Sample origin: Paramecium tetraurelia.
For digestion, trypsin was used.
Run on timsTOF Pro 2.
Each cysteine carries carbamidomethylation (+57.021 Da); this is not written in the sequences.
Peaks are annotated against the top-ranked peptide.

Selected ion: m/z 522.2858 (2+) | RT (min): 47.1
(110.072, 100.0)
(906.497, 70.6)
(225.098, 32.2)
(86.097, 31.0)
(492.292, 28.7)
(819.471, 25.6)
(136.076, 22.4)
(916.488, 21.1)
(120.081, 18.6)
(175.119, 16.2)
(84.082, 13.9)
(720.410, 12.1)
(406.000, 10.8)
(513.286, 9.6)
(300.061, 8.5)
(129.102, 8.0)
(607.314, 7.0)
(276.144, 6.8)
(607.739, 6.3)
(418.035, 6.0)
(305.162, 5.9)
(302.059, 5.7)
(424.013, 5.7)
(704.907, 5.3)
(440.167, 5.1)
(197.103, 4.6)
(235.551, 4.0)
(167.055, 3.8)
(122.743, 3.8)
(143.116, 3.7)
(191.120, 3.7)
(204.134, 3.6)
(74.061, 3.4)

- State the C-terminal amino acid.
  Arginine [R].

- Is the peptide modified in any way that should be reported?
  None.

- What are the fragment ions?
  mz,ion
110.07,imm(H)
906.50,y8
225.10,b2
86.10,imm(L/I)
492.29,y4
819.47,y7
120.08,imm(F)
175.12,y1
720.41,y6
513.29,p-H2O²⁺
607.31,y5
305.16,y2-NH3
197.10,a2

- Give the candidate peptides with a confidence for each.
  #1 HSVIDGIFR | 0.99